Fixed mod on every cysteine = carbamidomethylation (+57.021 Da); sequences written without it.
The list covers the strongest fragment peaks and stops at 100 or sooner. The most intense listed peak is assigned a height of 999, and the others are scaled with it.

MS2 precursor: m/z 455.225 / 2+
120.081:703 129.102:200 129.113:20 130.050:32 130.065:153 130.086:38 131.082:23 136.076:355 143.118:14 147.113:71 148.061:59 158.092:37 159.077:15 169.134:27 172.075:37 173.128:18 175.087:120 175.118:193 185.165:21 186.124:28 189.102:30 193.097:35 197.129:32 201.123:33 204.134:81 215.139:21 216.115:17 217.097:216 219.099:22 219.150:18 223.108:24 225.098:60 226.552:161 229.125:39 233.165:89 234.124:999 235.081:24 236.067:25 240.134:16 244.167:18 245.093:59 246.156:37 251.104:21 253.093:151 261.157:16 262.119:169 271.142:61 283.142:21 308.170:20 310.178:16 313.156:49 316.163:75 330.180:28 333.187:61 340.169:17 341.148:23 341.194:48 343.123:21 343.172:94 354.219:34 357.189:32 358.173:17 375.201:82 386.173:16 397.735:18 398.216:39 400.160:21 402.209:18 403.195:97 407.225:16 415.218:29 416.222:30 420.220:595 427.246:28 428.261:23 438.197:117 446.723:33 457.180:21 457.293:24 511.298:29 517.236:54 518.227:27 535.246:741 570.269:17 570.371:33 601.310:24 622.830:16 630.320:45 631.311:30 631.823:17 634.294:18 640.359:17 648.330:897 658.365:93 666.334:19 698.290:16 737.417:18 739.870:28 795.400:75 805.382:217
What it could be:
1. NFLDSSAR, probability 0.99
Modified residues: none
Elemental formula: C38H60N12O14
Intensity explained: 57%
Backbone bonds with an ion: 7 of 7
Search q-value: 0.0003
Source protein: ABC-type multidrug transport system, ATPase and permease component (Ferpe_1072, H9UCD5)
Position in protein: 227-234
Species: Fervidobacterium pennivorans
Measured neutral mass: 908.435 Da
Assigned peaks:
| m/z | ion |
|---|---|
| 175.12 | y1 |
| 246.16 | y2 |
| 333.19 | y3 |
| 420.22 | y4 |
| 535.25 | y5 |
| 648.33 | y6 |
| 795.40 | y7 |
| 262.12 | b2 |
| 375.20 | b3 |
| 158.09 | y1-NH3 |
| 316.16 | y3-NH3 |
| 402.21 | y4-H2O |
| 403.20 | y4-NH3 |
| 517.24 | y5-H2O |
| 630.32 | y6-H2O |
| 245.09 | b2-NH3 |
| 357.19 | b3-H2O |
| 358.17 | b3-NH3 |
| 234.12 | a2 |
| 131.08 | int SA-CO |
| 159.08 | int SA |
| 120.08 | imm(F) |
| 129.11 | imm(R) |

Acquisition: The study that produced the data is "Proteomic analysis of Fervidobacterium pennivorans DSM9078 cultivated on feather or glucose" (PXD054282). Source species: Fervidobacterium pennivorans DSM 9078. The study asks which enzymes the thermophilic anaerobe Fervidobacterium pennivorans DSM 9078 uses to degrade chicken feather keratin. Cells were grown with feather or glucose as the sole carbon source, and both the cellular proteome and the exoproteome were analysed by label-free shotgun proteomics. Peptides were generated by digestion with trypsin. Acquired on Orbitrap Exploris 480.